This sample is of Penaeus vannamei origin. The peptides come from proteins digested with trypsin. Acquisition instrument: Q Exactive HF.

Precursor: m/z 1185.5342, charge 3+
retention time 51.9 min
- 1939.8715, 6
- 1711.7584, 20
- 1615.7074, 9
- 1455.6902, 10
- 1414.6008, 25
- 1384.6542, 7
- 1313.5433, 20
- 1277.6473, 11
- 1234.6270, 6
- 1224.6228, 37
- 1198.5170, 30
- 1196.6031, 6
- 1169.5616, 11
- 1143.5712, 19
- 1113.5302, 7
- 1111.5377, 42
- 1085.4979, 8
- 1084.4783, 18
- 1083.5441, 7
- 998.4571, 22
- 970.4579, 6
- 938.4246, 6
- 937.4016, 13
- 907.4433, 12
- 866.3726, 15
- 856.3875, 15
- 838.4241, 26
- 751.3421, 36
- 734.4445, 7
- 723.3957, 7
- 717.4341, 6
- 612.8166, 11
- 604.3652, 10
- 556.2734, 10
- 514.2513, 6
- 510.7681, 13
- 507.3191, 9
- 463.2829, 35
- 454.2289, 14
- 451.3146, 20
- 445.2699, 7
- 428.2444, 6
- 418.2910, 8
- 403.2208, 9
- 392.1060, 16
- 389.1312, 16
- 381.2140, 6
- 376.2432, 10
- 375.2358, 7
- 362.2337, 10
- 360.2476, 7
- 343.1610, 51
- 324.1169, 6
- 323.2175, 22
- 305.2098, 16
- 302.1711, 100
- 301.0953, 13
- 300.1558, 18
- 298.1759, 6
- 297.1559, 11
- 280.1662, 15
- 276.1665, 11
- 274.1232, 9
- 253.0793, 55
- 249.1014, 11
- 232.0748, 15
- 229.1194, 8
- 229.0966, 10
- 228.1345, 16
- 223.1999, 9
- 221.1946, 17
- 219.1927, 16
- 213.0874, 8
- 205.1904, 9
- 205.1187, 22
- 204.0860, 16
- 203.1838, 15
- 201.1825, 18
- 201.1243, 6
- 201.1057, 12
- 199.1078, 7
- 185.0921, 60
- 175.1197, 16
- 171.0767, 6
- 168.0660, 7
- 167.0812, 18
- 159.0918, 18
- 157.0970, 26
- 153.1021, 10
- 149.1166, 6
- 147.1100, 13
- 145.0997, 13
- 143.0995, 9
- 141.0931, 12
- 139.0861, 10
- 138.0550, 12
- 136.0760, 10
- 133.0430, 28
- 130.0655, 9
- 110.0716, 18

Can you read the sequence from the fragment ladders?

The 3+ precursor at m/z 1185.5342 corresponds to a neutral mass of 3553.581 Da.

y series, C-terminal residue first, counted from water plus a proton (19.018):
y1 175.1197: +156.1019 = R
y2 276.1665: +101.0468 = T
y3 375.2358: +99.0693 = V
y ion 751.3421: +376.1063 = residues left unassigned
y ion 866.3726: +115.0305 = D
y ion 937.4016: +71.0290 = A
y ion 1084.4783: +147.0767 = F
y ion 1198.5170: +114.0387 = N
y ion 1313.5433: +115.0263 = tentatively D
y ion 1414.6008: +101.0575 = T
y ion 1711.7584: +297.1576 = residues left unassigned
y ion 1939.8715: +228.1131 = a gap that fits D + L/I, or E + V, or M + P (order open)
MH+ exceeds the last y ion by 1614.72, corresponding to residues left unassigned

We read the b series from the N-terminus, starting from a proton (1.007):
b1 362.2337: +361.2264 = G with the terminal +304.21
b2 463.2829: +101.0492 = T
b4 723.3957: +260.1128 = a gap that fits L/I + M(+15.99), or P + Y (order open)
b5 838.4241: +115.0284 = D
b6 998.4571: +160.0330 = C(+57.02)
b7 1111.5377: +113.0806 = L/I
b8 1224.6228: +113.0851 = L/I
b9 1384.6542: +160.0314 = C(+57.02)
b10 1455.6902: +71.0360 = A
b11 1615.7074: +160.0172 = C(+57.02)

These steps get as far as (+304.21)-GT(260.1128 Da)DC(+57.02)LLC(+57.02)AC(+57.02)(228.1131 Da)(297.1576 Da)T(115.0263 Da)NFAD(376.1063 Da)VTR, leaving the gaps open. L stands for leucine or isoleucine, which have the same mass.

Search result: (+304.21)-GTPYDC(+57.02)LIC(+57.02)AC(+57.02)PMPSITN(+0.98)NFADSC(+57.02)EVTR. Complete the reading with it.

Gap 260.1128 -> PY (260.116)
Gap 228.1131 -> PM (228.093)
Gap 297.1576 -> PSI (297.169)
Gap 115.0263 -> N(+0.98) (115.027)
Gap 376.1063 -> SC(+57.02)E (376.105)
Whole peptide: calculated 3553.560 Da, measured 3553.581.

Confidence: 95%
Explained peaks:
- 133.0430: immonium C(cam)
- 136.0760: immonium Y
- 175.1197: y1+
- 276.1665: y2+
- 280.1662: PSI-H2O internal
- 298.1759: PSI internal
- 302.1711: SIT internal
- 362.2337: b1+
- 375.2358: y3+
- 389.1312: C(+57.02)PM internal
- 392.1060: C(+57.02)AC(+57.02) internal
- 445.2699: b2-H2O+
- 463.2829: b2+
- 514.2513: PSITN(+0.98) internal
- 723.3957: b4+
- 751.3421: y6+
- 838.4241: b5+
- 856.3875: y15++
- 866.3726: y7+
- 937.4016: y8+
- 970.4579: a6+
- 998.4571: b6+
- 1083.5441: a7+
- 1084.4783: y9+
- 1111.5377: b7+
- 1198.5170: y10+
- 1224.6228: b8+
- 1313.5433: y11+
- 1384.6542: b9+
- 1414.6008: y12+
- 1455.6902: b10+
- 1615.7074: b11+
- 1711.7584: y15+
- 1939.8715: y17+